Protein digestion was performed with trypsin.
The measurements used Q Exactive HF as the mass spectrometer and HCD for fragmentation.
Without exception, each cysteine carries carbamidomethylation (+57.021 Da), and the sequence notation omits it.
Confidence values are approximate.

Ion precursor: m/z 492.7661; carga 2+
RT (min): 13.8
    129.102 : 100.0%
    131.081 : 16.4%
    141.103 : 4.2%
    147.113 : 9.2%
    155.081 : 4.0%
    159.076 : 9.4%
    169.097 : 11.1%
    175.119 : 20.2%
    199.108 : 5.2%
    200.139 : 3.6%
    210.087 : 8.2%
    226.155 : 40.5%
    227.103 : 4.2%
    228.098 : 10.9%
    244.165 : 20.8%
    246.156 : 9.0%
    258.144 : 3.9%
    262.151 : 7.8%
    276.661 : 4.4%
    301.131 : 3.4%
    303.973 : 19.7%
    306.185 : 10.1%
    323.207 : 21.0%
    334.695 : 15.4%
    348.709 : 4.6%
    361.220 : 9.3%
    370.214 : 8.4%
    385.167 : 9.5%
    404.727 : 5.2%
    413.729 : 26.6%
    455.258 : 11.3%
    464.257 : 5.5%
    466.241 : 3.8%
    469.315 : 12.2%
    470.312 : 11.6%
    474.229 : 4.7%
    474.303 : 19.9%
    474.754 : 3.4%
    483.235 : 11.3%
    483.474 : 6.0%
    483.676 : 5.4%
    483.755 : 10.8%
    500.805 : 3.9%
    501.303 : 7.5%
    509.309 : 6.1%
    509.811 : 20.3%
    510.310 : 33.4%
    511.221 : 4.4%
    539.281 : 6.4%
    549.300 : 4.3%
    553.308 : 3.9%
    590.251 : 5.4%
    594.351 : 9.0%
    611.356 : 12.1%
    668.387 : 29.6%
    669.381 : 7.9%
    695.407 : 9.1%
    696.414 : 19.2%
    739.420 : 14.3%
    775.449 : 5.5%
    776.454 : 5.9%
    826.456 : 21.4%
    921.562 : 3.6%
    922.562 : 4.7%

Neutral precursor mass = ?
983.518 Da, the result of (m/z minus 1.00728) times 2.

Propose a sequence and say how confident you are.
GTSAGHLVSR
Estimated probability: 99%

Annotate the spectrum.
y1 +R 175.119; y2 +S 262.151; y3 +V 361.220; y4 +L 474.303; y5 +H 611.356; y5^2 306.185; y6 +G 668.387; y6^2 334.695; y7 +A 739.420; y7^2 370.214; y8 +S 826.456; y8^2 413.729; y9^2 +T 464.257; b2 +GT 159.076; b6 511.221; y8-H2O^2 404.727; b3-H2O 228.098; a2 131.081; a6 483.235; prec-H2O^2 483.755

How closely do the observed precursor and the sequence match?
Expected m/z 492.7647; deviation +2.8 ppm.

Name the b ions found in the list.
b2 and b6.

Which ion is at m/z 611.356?
That's y5 at m/z 611.356, in other words the last 5 residues (HLVSR), charge 1+.